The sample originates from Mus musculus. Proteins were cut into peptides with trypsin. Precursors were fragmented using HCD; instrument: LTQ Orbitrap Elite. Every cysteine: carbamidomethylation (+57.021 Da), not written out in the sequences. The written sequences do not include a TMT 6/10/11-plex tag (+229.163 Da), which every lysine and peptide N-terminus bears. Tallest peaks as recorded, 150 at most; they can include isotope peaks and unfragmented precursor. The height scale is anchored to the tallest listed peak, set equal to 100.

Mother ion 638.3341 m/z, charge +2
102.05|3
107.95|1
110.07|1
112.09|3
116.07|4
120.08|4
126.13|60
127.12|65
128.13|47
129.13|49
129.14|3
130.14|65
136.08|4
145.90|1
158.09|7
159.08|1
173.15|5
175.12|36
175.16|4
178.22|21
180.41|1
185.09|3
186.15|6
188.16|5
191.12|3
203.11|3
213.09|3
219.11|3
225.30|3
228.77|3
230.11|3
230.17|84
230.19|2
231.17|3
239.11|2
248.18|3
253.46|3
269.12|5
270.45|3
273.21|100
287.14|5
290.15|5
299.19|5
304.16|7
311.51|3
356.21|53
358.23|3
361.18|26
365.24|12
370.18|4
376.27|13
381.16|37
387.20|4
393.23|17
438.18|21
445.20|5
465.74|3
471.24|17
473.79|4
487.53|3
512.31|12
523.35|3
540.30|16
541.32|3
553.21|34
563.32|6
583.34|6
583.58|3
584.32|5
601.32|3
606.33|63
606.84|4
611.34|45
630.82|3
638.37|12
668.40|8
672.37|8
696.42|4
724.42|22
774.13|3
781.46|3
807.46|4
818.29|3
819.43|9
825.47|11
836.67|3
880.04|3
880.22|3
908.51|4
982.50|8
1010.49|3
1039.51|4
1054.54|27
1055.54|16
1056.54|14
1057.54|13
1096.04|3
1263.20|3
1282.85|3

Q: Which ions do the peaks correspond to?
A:
102.05: Imm-E
112.09: Imm-R-17
120.08: Imm-F
126.13: reporter ion
127.12: reporter ion
128.13: reporter ion
129.13: reporter ion
129.14: reporter ion
130.14: reporter ion
136.08: Imm-Y
158.09: y1-17
175.12: y1
230.17: intact tag
231.17: intact tag iso1
287.14: y2-17
304.16: y2
365.24: a1
387.20: y3-64
393.23: b1
512.31: a2
540.30: b2
583.34: a3
606.33: precursor-64^2+
606.84: precursor-64^2+ iso1
611.34: b3
672.37: y6-64
696.42: a4
724.42: b4
807.46: b5-18
825.47: b5
908.51: b6-64

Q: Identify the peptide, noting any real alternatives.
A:
1. YFAITM(+15.99)ER (0.99)

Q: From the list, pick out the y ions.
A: y1 and y2.

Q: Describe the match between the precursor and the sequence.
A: Theoretical m/z = 638.3339, thus error = +0.4 ppm.